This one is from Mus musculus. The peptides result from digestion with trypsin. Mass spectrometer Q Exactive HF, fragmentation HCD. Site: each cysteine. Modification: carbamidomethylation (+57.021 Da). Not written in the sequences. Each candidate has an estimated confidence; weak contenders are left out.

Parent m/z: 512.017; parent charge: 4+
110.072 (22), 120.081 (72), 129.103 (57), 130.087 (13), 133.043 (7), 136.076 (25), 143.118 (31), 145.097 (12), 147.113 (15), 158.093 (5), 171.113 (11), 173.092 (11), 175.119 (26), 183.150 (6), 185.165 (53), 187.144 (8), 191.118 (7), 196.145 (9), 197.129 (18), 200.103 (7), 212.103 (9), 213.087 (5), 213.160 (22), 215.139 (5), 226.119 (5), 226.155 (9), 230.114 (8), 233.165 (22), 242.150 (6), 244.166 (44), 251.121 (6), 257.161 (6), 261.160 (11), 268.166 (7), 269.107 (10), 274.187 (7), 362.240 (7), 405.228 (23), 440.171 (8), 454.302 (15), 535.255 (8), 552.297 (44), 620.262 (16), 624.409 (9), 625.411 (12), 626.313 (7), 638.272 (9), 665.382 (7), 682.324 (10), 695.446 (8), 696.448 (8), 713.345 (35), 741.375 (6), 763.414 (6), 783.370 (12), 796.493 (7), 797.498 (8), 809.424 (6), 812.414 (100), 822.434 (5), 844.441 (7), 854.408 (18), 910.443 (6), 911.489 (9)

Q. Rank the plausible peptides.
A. {"QLAQYHAKDPNNLFMVR": "99%"}

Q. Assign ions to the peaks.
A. 175.12 is y1, 274.19 is y2, 405.23 is y3, 552.30 is y4, 665.38 is y5, 242.15 is b2, 741.38 is b6, 812.41 is b7, 158.09 is y1-17, 257.16 is y2-17, 682.32 is b12-17^2, 110.07 is immonium H, 120.08 is immonium F, 136.08 is immonium Y
Likely interfering peptide: MHGGGPTVTAGLPLPK, charge 3, m/z 511.62; its peaks: 147.11 is y1, 244.17 is y2, 269.11 is b2, 440.17 is b5, 454.30 is y4, 624.41 is y6, 638.27 is b7, 695.45 is y7, 796.49 is y8